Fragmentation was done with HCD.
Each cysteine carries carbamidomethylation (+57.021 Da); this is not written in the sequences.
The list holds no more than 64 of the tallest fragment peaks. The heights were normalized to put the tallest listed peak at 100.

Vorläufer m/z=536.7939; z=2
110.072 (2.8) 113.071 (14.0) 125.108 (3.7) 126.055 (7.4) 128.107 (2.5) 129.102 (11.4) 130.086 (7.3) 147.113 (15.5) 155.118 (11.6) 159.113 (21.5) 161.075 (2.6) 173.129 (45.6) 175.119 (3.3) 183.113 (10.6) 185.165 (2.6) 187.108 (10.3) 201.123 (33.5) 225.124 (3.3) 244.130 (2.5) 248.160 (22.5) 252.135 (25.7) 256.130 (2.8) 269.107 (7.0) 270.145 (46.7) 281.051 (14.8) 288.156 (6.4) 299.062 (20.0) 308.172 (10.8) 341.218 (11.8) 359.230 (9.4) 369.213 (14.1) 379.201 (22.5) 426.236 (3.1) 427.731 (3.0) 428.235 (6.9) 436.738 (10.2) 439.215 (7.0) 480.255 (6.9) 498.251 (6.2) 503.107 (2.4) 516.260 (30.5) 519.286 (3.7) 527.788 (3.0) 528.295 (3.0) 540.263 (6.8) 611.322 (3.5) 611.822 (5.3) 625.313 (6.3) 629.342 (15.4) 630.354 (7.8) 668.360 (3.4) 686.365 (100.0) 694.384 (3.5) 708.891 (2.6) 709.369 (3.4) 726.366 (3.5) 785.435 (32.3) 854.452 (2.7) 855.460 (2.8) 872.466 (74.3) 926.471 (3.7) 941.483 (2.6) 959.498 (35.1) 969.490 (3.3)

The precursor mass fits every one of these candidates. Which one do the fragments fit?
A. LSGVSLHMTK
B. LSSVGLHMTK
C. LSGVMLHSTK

Candidate B. Count of matched b and y ions: 12 for A, 15 for B and 8 for C.

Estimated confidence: 99%
Peak labels: 110.07 (imm(H)), 129.10 (y1-H2O), 130.09 (y1-NH3), 147.11 (y1), 159.11 (SV-CO internal), 173.13 (a2), 183.11 (b2-H2O), 187.11 (SV internal), 201.12 (b2), 244.13 (SVG internal), 248.16 (y2), 269.11 (HM internal), 270.15 (b3-H2O), 288.16 (b3), 308.17 (GLH internal), 369.21 (b4-H2O), 379.20 (y3), 426.24 (b5-H2O), 427.73 (y8-H2O 2+), 436.74 (y8 2+), 439.22 (GLHM internal), 480.26 (y9 2+), 498.25 (y4-H2O), 516.26 (y4), 527.79 (precursor-H2O 2+), 629.34 (y5), 668.36 (y6-H2O), 686.37 (y6), 694.38 (b7), 785.44 (y7), 854.45 (y8-H2O), 855.46 (y8-H2O isotope), 872.47 (y8), 926.47 (b9), 941.48 (y9-H2O), 959.50 (y9)